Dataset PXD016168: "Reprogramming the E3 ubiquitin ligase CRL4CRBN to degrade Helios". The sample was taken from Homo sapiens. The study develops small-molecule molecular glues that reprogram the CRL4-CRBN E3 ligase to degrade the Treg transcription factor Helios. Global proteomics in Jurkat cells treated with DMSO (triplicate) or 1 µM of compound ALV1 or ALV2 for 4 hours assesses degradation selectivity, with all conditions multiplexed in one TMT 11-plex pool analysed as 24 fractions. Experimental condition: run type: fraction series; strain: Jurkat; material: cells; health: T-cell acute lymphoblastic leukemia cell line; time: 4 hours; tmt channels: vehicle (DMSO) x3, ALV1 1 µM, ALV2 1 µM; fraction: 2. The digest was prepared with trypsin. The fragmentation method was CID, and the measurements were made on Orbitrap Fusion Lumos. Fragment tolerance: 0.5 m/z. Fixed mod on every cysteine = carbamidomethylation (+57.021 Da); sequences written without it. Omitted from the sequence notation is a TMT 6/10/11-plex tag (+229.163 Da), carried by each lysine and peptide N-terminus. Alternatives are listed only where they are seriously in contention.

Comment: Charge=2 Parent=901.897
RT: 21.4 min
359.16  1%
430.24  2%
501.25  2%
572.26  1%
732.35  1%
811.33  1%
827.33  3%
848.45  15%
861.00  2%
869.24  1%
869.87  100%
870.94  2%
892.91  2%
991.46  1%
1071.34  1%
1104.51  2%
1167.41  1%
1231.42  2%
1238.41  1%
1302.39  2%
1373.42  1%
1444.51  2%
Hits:
1. EAAACTSALCCM(ox)GR, probability 0.90
Chemical formula: C66[13C]4H120N21[15N]O25S4 | Calculated monoisotopic mass: 1801.7782 Da | Share of listed intensity explained: 7% | Bond coverage: 7 of 13 | Source protein: 2'-5'-oligoadenylate synthase 3 (OAS3, Q9Y6K5) | Location: 1060-1073 | Neutral mass: 1801.779 Da | Residues whose order the peaks leave open: T6-A8, C10-R14
Assigned peaks: {"359.16": "b1", "430.24": "b2", "501.25": "b3", "572.26": "b4", "732.35": "b5", "991.46": "b8", "1104.51": "b9"}